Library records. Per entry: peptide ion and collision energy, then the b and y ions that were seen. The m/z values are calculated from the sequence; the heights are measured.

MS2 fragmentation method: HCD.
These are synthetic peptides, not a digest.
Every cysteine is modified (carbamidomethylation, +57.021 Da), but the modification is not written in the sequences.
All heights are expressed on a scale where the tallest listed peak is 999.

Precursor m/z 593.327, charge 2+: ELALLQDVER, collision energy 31
175.1190 128 y1
243.1339 275 b2
304.1616 55 y2
314.1711 282 b3
323.6614 15 y5²⁺
380.2034 58 y6²⁺
403.2299 144 y3
427.2551 75 b4
436.7455 26 y7²⁺
472.2640 7 y8²⁺
518.2569 245 y4
540.3392 11 b5
646.3155 732 y5
759.3995 999 y6
872.4836 443 y7
943.5208 641 y8
1056.6047 9 y9

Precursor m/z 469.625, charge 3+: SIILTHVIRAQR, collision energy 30
175.1190 31 y1
201.1234 159 b2
314.2074 32 b3
322.2036 7 y5²⁺
371.7378 12 y6²⁺
374.2146 10 y3
440.2672 66 y7²⁺
490.7910 295 y8²⁺
547.3331 536 y9²⁺
603.8751 999 y10²⁺
643.3998 7 y5
660.4172 13 y11²⁺
742.4683 4 y6
1033.6517 4 b9

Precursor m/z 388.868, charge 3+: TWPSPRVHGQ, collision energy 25
147.0764 30 y1
204.0979 62 y2
288.1343 167 b2
341.1568 21 y3
347.1932 114 y6²⁺
390.7092 64 y7²⁺
439.2356 999 y8²⁺
532.2752 32 y9²⁺
596.3263 11 y5
693.3791 268 y6
780.4111 104 y7
877.4639 14 y8